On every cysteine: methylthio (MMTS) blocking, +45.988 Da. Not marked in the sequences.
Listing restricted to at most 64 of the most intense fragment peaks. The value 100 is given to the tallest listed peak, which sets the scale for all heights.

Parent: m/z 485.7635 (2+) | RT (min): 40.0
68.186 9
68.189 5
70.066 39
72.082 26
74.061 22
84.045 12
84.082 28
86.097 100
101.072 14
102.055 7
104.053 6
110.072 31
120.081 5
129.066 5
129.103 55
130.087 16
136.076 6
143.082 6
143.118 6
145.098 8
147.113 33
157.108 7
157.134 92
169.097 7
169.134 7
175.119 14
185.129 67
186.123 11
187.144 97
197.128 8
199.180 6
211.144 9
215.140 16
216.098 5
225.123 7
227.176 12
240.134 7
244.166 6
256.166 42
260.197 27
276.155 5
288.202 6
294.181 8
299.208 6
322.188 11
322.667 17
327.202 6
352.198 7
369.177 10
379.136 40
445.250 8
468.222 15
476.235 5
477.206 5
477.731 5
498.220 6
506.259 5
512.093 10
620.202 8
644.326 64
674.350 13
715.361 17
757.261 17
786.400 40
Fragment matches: y1 (147.113), y2 (276.155), y4 (476.235), y6 (644.326), y6²⁺ (322.667), y7 (715.361), y8 (786.400), b2 (185.129), b3 (256.166), b4 (327.202), y1-H2O (129.103), y1-NH3 (130.087), a2 (157.134), a4 (299.208), AA internal (143.082), AP internal (169.097), AAP internal (240.134), PAAE internal (369.177), PAAEE internal (498.220), immonium P (70.066), immonium E-H2O (84.045), immonium K-NH3 (84.082), immonium L/I (86.097), immonium E (102.055)
Ranked matches:
1. ALAAPAAEEK, 0.99
Modified residues: none
Chemical formula: C42H71N11O15
Bonds covered: 6 of 9
Order not shown by the fragments: A1-L2, P5-A6, A7-E8

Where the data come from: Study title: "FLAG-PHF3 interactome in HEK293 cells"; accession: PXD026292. The sample comes from Homo sapiens. Sample details: strain: HEK293T; material: cells (anti-FLAG immunoprecipitate); treatment: empty vector control; time: 48 h after transfection; extract: glycine eluate, trypsin digest. Digestion was done with trypsin. Spectra from Q Exactive, fragmentation method HCD.